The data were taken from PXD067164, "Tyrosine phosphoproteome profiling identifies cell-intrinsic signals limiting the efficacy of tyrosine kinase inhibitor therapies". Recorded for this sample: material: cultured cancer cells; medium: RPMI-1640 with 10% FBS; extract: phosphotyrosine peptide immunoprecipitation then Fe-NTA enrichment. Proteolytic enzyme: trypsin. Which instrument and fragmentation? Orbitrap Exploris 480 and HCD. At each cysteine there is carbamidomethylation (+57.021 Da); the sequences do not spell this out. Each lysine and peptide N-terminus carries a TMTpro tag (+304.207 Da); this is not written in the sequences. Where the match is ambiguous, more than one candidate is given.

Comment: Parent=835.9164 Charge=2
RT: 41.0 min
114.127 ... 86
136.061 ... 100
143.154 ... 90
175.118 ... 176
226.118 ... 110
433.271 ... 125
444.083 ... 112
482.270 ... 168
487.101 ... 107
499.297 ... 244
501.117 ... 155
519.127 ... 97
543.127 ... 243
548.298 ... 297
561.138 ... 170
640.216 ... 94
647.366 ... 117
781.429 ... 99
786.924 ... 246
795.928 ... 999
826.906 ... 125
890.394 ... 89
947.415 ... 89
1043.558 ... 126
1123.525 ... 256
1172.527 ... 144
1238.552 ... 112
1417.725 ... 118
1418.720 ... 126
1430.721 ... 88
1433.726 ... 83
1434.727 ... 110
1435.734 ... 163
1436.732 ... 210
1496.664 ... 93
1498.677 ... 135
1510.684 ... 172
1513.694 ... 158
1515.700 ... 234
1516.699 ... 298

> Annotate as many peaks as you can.
b(2) 548.298; y(9) 1123.525; prec-H3PO4^2+ 786.924; y(4) 499.297; y(1) 175.118; y(4)-NH3 482.270; b(7) 1172.527; b(1) 433.271; prec-H2O^2+ 826.906; b(3) 647.366; y(10) 1238.552; y(7) 781.429; b(4) 890.394; b(5) 947.415

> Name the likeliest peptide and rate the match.
QDVY(+79.97)GPQPQVR 0.99

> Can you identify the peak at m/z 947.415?
That's b(5) at m/z 947.415, in other words the first 5 residues (QDVYG), charge 1+.

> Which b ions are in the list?
b1, b2, b3, b4, b5 and b7.

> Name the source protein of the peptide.
Catenin delta-1 (CTNND1, O60716), residues 254 to 264.

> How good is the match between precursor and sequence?
Referenced to the computed m/z of 835.9148, the error is +2.0 ppm.